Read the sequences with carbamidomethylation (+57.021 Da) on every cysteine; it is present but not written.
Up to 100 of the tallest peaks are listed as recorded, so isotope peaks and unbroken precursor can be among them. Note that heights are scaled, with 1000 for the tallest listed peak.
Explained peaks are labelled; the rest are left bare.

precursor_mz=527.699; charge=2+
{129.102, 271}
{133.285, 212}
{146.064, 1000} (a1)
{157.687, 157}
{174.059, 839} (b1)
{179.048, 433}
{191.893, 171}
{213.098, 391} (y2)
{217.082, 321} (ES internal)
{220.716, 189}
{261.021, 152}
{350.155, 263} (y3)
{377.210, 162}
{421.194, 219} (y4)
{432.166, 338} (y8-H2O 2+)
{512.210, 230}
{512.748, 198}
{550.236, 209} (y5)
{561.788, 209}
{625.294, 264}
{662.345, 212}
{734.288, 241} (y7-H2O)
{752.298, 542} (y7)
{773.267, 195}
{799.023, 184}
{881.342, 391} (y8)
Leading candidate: [+42.0106]-MESDEAHHG (confident, 99%)
Theoretical neutral mass: 1053.3822 Da; Share of listed intensity explained: 59%; Backbone bonds with an ion: 6 of 8; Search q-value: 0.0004; Protein: Host cell factor 1-like (LOC113493003, A0A7E5VE77); Location: 1-9; Protein's organism: Trichoplusia ni; Neutral mass: 1053.383 Da; Stretches of unproven order: S3-D4, H8-G9

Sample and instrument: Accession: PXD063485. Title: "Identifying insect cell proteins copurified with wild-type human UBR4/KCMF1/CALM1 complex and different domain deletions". Species sampled: Trichoplusia ni. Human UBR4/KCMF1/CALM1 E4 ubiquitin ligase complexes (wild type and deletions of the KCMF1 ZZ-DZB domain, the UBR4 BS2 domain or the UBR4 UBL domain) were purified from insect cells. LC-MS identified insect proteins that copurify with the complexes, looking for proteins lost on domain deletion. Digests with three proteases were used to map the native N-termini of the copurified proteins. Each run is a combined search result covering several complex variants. Proteins were digested with Asp-N. Instrument used: Orbitrap Exploris 480. Fragmentation used: HCD.